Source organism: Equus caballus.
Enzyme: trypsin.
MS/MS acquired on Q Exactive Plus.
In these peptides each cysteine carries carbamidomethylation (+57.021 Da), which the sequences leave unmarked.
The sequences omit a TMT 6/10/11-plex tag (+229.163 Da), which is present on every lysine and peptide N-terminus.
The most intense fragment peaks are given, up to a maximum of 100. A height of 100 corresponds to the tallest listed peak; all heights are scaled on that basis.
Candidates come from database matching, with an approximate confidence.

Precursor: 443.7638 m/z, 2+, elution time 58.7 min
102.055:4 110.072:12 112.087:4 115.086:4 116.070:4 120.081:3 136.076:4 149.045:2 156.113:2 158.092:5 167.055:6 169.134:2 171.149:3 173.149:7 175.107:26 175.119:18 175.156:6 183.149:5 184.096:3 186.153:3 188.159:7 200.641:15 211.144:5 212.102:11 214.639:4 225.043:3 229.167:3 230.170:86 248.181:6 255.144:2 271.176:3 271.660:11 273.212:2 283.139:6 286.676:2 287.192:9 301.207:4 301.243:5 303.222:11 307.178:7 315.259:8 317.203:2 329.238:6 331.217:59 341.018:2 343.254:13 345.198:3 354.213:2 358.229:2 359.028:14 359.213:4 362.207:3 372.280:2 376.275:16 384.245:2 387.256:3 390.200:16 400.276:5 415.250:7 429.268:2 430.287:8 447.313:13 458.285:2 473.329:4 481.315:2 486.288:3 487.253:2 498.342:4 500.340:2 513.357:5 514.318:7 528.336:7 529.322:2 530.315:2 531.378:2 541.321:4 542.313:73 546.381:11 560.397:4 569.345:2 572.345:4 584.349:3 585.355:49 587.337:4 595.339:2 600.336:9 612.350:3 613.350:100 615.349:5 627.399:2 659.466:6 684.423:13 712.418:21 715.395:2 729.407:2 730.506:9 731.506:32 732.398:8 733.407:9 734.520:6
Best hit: TPNAVVG - 70%
Fragment annotation:
y_2: 175.107
intact tag: 230.170
int PNA: 283.139
a_1: 303.222
b_1: 331.217
a_2: 400.276
a_3: 514.318
b_3: 542.313
a_4: 585.355
b_4-H2O: 595.339
b_4: 613.350
a_5: 684.423
b_5: 712.418